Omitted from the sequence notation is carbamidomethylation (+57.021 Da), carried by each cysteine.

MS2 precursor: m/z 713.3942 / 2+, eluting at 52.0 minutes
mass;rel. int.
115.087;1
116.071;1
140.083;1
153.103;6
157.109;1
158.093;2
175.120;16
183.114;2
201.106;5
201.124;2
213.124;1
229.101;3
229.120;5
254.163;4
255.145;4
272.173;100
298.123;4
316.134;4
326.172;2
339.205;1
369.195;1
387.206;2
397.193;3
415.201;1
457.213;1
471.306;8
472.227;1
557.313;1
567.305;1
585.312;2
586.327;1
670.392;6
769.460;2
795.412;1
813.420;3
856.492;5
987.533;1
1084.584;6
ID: IDIPMSVGIIDPR
Confidence: 0.99
PTMs: none | Molecular formula: C63H108N16O19S | Calculated mass: 1424.7697 Da | Mass error: +2.9 ppm | Explained intensity: 85% | Cleavages seen: 9 of 12 | Species: Homo sapiens | Observed mass: 1424.774 Da | Order not shown by the fragments: I1-D2, I9-D11
Peak identities: 175.12 y_1 +R | 272.17 y_2 +P | 670.39 y_6 | 769.46 y_7 +V | 856.49 y_8 +S | 987.53 y_9 +M | 1084.58 y_10 +P | 229.12 b_2 +ID | 813.42 b_8 | 157.11 y_1-H2O | 158.09 y_1-NH3 | 254.16 y_2-H2O | 255.15 y_2-NH3 | 795.41 b_8-H2O | 201.12 a_2 | 201.11 int. PM-CO | 229.10 int. PM | 298.12 int. PMS-H2O | 316.13 int. PMS | 326.17 int. DIP | 415.20 int. PMSV | 457.21 int. DIPM | 472.23 int. PMSVG | 585.31 int. PMSVGI

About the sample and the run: The sample analysed here came from Homo sapiens. Tandem mass spectra were obtained by HCD.